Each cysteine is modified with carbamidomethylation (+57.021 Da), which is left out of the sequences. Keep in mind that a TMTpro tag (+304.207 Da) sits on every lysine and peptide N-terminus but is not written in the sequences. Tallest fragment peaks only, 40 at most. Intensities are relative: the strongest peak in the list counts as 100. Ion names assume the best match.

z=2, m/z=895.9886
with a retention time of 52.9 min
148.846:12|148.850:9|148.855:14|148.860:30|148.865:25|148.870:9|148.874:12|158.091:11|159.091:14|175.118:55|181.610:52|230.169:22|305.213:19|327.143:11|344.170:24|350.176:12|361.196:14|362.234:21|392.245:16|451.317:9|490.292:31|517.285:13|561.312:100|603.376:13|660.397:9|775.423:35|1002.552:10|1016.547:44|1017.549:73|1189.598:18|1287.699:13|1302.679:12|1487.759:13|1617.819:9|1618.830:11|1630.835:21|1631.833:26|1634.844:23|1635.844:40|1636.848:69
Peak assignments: 175.118 y1 +R | 361.196 y2 +W | 561.312 y4 +TV | 1016.547 y9 | 362.234 b1 +G | 490.292 b2 +Q | 603.376 b3 +L | 660.397 b4 +G | 775.423 b5 +D | 1002.552 b8 +VGA | 158.091 y1-NH3 | 344.170 y2-NH3 | 159.091 immonium W | 305.213 intact tag
Candidates, best first:
* GQLGDVGALDTVWR - 99%
Molecular formula: C73[13C]7H128N20[15N]2O24; Calculated mass: 1789.9647 Da; Precursor error: -1.2 ppm; Explained intensity: 41%; Bonds covered: 9 of 13; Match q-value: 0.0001; Species: Homo sapiens

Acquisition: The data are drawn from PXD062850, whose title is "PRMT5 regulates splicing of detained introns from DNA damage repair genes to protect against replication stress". Source species: Homo sapiens. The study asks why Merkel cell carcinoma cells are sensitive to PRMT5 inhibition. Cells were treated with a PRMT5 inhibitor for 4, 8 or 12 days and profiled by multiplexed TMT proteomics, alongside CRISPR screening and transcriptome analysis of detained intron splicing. Conditions of this sample: material: Merkel cell carcinoma cells. Digest: trypsin. Fragment spectra were generated by HCD and measured on Orbitrap Eclipse.